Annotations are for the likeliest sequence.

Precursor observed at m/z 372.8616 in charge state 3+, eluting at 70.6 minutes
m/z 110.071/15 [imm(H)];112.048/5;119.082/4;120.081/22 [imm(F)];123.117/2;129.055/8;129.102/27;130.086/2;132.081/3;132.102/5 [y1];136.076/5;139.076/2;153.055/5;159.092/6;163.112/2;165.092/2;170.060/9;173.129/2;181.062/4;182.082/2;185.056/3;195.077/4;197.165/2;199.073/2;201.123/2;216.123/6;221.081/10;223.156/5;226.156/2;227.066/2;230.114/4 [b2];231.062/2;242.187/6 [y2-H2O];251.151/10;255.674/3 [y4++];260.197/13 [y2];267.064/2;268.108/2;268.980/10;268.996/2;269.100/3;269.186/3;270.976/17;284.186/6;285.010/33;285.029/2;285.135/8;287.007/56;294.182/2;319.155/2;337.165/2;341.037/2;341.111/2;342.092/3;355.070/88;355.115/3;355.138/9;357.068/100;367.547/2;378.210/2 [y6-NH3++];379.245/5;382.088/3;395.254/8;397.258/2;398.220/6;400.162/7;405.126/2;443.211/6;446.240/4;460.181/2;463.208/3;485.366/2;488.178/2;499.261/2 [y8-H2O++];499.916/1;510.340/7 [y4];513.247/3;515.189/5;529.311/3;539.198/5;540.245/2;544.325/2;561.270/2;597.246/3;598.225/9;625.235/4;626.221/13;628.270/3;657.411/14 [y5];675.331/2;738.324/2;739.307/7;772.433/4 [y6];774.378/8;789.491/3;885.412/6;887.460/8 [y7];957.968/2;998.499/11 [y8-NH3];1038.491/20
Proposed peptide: TQDDFHLKI [0.90]
Elemental formula: C50H77N13O16 | Monoisotopic mass: 1115.5611 Da | Cleavages seen: 6 of 8 | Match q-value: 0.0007 | Taxon: Homo sapiens | Residues whose order the peaks leave open: T1-Q2, H6-L7

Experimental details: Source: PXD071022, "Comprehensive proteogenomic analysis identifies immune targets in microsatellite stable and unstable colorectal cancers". The sample originates from Homo sapiens. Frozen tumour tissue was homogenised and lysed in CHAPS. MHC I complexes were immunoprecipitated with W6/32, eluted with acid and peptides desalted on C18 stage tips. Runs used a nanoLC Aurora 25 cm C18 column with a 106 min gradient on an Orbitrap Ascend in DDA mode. Recorded for this sample: material: primary tumor tissue (colon); clinical group: colorectal adenocarcinoma; extract: HLA class I peptides (W6/32 immunoprecipitation). Protease: none. Instrument = Orbitrap Ascend.